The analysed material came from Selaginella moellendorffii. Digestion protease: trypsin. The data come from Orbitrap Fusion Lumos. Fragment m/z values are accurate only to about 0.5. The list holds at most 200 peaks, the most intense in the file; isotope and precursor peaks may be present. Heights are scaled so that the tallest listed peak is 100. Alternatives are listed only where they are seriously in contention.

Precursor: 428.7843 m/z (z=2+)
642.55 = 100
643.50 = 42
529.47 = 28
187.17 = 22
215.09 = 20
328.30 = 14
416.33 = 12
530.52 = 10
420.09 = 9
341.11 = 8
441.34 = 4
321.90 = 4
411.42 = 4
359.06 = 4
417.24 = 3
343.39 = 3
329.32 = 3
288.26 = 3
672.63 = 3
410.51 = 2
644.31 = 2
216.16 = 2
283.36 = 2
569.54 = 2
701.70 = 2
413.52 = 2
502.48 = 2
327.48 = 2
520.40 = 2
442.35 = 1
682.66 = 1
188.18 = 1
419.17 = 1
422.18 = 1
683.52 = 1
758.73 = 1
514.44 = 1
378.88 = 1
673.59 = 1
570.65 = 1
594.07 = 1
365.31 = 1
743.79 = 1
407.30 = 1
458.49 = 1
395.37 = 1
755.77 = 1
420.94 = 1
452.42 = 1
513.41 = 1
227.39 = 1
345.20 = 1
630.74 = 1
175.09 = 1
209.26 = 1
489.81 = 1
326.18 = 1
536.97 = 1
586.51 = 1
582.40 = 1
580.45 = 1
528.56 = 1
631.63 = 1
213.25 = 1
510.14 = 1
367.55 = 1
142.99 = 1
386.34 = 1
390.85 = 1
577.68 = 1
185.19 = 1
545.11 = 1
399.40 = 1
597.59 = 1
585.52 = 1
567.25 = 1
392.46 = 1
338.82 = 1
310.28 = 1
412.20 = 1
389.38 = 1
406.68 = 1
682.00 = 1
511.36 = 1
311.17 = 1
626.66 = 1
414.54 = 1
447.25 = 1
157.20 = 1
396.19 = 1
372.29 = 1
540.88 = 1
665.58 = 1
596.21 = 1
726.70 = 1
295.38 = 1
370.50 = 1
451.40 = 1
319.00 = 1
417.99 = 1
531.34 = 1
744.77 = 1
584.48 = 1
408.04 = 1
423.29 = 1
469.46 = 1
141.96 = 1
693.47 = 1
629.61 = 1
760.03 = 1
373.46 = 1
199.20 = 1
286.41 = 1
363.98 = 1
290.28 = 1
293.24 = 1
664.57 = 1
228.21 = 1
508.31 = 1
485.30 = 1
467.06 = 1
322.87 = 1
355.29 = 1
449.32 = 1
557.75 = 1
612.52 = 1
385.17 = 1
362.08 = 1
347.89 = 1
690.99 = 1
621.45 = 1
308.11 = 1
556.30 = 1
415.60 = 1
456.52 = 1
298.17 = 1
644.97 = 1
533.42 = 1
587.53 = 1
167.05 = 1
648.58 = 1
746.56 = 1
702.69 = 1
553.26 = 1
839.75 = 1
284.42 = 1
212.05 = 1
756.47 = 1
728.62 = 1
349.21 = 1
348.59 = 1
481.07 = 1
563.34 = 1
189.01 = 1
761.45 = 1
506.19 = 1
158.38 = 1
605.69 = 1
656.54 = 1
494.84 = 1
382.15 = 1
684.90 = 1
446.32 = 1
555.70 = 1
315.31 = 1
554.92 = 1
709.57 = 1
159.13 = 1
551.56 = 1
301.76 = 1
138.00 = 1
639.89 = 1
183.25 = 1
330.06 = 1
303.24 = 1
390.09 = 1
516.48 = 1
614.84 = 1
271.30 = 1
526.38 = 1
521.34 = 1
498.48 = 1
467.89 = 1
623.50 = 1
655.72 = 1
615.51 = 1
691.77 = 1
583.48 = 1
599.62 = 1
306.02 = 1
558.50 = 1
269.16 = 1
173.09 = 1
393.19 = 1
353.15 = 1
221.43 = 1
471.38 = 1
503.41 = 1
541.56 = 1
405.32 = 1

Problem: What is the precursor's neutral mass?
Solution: Taking the proton mass 1.00728 off the m/z and then multiplying by 2 gives 855.554 Da.

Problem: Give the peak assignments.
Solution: 187.17 -> a2; 215.09 -> b2; 288.26 -> y2; 321.90 -> y5²⁺; 328.30 -> b3; 416.33 -> y3; 417.24 -> y3 isotope; 420.09 -> precursor-H2O²⁺; 441.34 -> b4; 442.35 -> b4 isotope; 529.47 -> y4; 530.52 -> y4 isotope; 642.55 -> y5; 643.50 -> y5 isotope

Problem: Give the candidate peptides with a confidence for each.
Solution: TLLIQLR
Certainty: 0.95
Alternatives: n/a